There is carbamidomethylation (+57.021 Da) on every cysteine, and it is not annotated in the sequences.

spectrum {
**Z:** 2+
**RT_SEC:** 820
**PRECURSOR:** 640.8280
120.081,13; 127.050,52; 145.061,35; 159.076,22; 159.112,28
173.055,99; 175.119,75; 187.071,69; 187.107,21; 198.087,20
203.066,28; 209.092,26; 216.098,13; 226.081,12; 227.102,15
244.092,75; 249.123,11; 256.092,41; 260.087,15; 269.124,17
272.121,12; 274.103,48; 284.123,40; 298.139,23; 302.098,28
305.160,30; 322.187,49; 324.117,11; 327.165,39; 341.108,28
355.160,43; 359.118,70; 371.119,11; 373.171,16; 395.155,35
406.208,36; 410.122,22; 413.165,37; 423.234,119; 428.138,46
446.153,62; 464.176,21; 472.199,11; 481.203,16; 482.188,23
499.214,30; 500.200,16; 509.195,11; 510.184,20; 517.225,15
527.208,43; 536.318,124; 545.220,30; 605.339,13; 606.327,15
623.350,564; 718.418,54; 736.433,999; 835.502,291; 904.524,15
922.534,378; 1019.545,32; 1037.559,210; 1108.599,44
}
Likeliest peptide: GDADSVLSLTFR (0.99)
Modifications: none
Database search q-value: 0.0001
Peaks accounted for: 120.08 is imm(F), 145.06 is a2, 159.08 is int. DA-CO, 159.11 is int. SV-CO, 173.06 is b2, 175.12 is y1, 187.07 is int. DA, 187.11 is int. SV, 203.07 is int. DS, 216.10 is a3, 226.08 is b3-H2O, 244.09 is b3, 249.12 is int. TF, 256.09 is int. ADS-H2O, 274.10 is int. ADS, 302.10 is int. DAD, 305.16 is y2-NH3, 322.19 is y2, 341.11 is b4-H2O, 359.12 is b4, 373.17 is int. ADSV, 406.21 is y3-NH3, 423.23 is y3, 428.14 is b5-H2O, 446.15 is b5, 517.23 is a6, 527.21 is b6-H2O, 536.32 is y4, 545.22 is b6, 605.34 is y5-H2O, 606.33 is y5-NH3, 623.35 is y5, 718.42 is y6-H2O, 736.43 is y6, 835.50 is y7, 904.52 is y8-H2O, 922.53 is y8, 1019.55 is y9-H2O, 1037.56 is y9, 1108.60 is y10

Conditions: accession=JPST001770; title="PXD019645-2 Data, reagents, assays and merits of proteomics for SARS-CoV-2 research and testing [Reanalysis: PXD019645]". Proteolysis: trypsin. The spectra were recorded on Orbitrap Fusion Lumos.